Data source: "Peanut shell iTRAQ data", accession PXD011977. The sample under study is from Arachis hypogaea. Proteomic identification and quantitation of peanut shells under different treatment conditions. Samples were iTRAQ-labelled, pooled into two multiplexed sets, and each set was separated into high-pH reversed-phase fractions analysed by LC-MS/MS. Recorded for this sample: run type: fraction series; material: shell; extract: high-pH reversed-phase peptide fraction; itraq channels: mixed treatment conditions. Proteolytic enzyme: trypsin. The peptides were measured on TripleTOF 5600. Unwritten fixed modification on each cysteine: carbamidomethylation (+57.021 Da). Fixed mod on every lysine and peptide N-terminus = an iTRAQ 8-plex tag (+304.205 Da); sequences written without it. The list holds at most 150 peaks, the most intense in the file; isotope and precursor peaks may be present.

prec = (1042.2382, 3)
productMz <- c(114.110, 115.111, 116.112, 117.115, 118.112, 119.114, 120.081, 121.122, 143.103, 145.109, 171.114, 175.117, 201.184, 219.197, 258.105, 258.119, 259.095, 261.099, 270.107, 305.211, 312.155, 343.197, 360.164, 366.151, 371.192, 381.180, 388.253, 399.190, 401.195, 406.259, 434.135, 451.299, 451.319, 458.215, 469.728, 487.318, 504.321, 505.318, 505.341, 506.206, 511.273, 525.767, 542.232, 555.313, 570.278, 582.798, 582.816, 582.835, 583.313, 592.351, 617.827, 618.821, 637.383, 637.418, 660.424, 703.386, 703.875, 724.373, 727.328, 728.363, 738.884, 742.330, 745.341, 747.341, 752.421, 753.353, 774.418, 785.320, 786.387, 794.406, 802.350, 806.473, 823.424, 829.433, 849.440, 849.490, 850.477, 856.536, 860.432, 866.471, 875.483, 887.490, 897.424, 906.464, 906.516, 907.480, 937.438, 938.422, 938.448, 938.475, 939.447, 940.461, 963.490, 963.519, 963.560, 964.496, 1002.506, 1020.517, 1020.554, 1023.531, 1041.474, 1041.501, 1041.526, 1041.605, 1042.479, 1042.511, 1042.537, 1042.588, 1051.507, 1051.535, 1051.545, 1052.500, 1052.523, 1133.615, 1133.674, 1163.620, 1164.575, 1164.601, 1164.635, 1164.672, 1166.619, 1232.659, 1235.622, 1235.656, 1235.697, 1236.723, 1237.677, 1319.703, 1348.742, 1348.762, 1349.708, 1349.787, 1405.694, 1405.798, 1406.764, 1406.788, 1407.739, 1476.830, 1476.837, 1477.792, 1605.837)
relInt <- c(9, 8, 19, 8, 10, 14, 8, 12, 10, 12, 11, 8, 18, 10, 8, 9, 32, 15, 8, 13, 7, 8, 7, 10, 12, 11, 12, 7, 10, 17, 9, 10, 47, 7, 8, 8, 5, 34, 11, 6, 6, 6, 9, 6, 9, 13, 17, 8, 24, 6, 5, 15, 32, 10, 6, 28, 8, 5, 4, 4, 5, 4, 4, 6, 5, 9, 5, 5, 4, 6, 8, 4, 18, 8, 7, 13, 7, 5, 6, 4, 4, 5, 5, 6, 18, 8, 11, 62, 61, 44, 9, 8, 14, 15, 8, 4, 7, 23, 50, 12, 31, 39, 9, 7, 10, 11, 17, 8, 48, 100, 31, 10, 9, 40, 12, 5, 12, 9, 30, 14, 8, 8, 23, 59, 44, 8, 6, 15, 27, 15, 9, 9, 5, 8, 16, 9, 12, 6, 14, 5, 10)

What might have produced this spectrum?
TVSCADILALGAEISSVLGGGPDWK
Confidence: very high

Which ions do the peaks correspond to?
451.319 (y1); 752.421 (y3); 849.490 (y4); 906.516 (y5); 963.519 (y6); 1020.554 (y7); 1133.615 (y8); 1319.703 (y10); 1406.764 (y11); 703.875 (y11++); 406.259 (b1); 505.318 (b2); 592.351 (b3); 823.424 (b5); 938.448 (b6); 1051.535 (b7); 1164.635 (b8); 1235.656 (b9); 1348.742 (b10); 1476.830 (b12); 1605.837 (b13); 487.318 (b2-H2O); 270.107 (int GPD); 371.192 (int LGAE); 434.135 (int SCAD); 305.211 (intact tag); 114.110 (reporter); 115.111 (reporter); 116.112 (reporter); 117.115 (reporter); 118.112 (reporter); 119.114 (reporter); 121.122 (reporter); 939.447 (b6 isotope)